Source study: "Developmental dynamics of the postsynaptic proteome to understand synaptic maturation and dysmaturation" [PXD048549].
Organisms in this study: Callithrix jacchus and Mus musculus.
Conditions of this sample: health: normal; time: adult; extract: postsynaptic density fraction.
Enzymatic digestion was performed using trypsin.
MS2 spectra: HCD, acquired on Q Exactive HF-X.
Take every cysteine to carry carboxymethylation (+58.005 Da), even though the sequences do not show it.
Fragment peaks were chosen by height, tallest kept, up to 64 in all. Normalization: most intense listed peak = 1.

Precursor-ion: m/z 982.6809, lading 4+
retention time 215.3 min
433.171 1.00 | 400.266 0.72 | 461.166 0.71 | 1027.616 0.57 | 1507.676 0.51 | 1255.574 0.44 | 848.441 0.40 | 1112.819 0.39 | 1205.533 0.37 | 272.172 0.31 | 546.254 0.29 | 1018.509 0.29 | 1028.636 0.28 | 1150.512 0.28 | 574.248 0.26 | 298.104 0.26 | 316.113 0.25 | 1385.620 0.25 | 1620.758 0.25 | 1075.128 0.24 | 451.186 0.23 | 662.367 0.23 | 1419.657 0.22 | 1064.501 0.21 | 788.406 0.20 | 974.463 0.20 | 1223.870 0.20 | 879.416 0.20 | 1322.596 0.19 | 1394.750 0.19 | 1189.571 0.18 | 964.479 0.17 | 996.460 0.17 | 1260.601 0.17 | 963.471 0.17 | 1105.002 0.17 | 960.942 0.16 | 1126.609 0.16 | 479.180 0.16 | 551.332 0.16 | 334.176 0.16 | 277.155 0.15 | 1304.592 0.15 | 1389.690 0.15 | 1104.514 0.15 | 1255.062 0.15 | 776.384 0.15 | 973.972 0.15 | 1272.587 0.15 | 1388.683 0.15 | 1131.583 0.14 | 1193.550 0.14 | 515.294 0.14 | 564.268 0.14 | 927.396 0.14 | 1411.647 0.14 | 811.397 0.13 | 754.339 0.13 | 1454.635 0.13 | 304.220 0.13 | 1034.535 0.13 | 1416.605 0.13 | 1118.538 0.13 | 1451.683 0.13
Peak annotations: 272.172 (y2 +PR), 400.266 (y3 +K), 515.294 (y4 +D), 662.367 (y5 +F), 848.441 (y6 +W), 963.471 (y7 +D), 1064.501 (y8 +T), 1193.550 (y9 +E), 1322.596 (y10 +E), 1507.676 (y12 +GQ), 754.339 (y12++), 1620.758 (y13 +L), 879.416 (y14++ +H), 960.942 (y15++ +Y), 996.460 (y16++ +A), 1104.514 (y18++ +SE), 1205.533 (y20++ +SD), 1255.062 (y21++ +V), 1304.592 (y22++ +V), 1075.128 (y27+++), 1112.819 (y28+++ +L), 1150.512 (y29+++ +I), 1223.870 (y31+++ +GY), 316.113 (b3 +EEG), 479.180 (b4 +Y), 298.104 (b3-H2O), 461.166 (b4-H2O), 574.248 (b5-H2O), 277.155 (internal YI), 334.176 (internal GYI), 964.479 (y7 M+1), 1255.574 (y21++ M+1)
Potential peptides:
#1 EEGYILDDSHCVVSDSEAYHLGQEETDWFDKPR - secure
Mods: only the fixed ones; Molecular formula: C170H243N43O63S; Theoretical neutral mass: 3926.6854 Da; Precursor mass error: +2.3 ppm; Matched intensity: 55%; Backbone bonds with an ion: 23 of 32; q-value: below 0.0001; Protein match: Bassoon presynaptic cytomatrix protein (BSN, F6T4B8); Stretches of unproven order: D7-C11, S14-D15, S16-E17, G22-Q23, P32-R33